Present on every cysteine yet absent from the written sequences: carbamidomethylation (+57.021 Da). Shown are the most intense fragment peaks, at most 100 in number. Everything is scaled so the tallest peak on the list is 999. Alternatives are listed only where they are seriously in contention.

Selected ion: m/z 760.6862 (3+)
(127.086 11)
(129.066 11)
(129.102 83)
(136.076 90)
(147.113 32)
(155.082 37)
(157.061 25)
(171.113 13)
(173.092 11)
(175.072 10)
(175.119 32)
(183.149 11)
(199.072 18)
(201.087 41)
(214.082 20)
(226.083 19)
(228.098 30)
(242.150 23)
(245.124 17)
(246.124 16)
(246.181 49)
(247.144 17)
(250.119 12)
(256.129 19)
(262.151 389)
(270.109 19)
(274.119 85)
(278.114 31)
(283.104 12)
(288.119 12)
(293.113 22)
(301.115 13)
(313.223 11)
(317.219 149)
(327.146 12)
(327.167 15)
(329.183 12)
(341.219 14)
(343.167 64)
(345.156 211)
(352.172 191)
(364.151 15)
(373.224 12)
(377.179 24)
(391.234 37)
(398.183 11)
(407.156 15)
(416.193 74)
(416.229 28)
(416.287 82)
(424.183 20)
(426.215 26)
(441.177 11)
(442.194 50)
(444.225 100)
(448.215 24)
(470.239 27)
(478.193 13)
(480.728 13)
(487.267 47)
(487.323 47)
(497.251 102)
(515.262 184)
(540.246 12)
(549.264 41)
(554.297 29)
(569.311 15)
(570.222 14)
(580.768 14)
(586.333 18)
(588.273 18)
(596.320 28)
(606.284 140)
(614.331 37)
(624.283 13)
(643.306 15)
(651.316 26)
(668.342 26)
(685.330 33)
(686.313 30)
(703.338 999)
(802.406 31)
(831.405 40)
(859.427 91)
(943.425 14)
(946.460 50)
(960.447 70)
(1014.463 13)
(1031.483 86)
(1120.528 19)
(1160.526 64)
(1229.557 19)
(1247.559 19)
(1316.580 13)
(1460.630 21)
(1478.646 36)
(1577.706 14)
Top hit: KYVYNYEAESSSGVPGTADSR (secure, 99%)
Precursor error: +1.1 ppm
Matched intensity: 65%
Bond coverage: 18 of 20
Assignments: 175.119 (y1 +R); 262.151 (y2 +S); 377.179 (y3 +D); 448.215 (y4 +A); 549.264 (y5 +T); 606.284 (y6 +G); 703.338 (y7 +P); 352.172 (y7^2); 802.406 (y8 +V); 859.427 (y9 +G); 946.460 (y10 +S); 1120.528 (y12 +SS); 391.234 (b3 +KYV); 554.297 (b4 +Y); 668.342 (b5 +N); 831.405 (b6 +Y); 960.447 (b7 +E); 480.728 (b7^2); 1031.483 (b8 +A); 1160.526 (b9 +E); 580.768 (b9^2); 1247.559 (b10 +S); 624.283 (b10^2); 1478.646 (b13 +SSG); 1577.706 (b14 +V); 245.124 (y2-17); 588.273 (y6-18); 685.330 (y7-18); 686.313 (y7-17); 343.167 (y7-18^2); 373.224 (b3-18); 651.316 (b5-17); 943.425 (b7-17); 1014.463 (b8-17); 1229.557 (b10-18); 1316.580 (b11-18); 1460.630 (b13-18); 127.086 (internal PG-28); 155.082 (internal PG); 157.061 (internal SS-18); 173.092 (internal TA); 175.072 (internal SS); 201.087 (internal EA); 250.119 (internal YN-28); 256.129 (internal PGT); 270.109 (internal AES-18); 278.114 (internal YN); 288.119 (internal AES); 293.113 (internal YE); 327.167 (internal PGTA); 364.151 (internal YEA); 407.156 (internal NYE); 441.177 (internal YNY); 442.194 (internal PGTAD); 478.193 (internal NYEA); 540.246 (internal YVYN); 570.222 (internal YNYE); 136.076 (immonium Y)

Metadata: The digestion used trypsin. What were the spectra measured on? Q Exactive.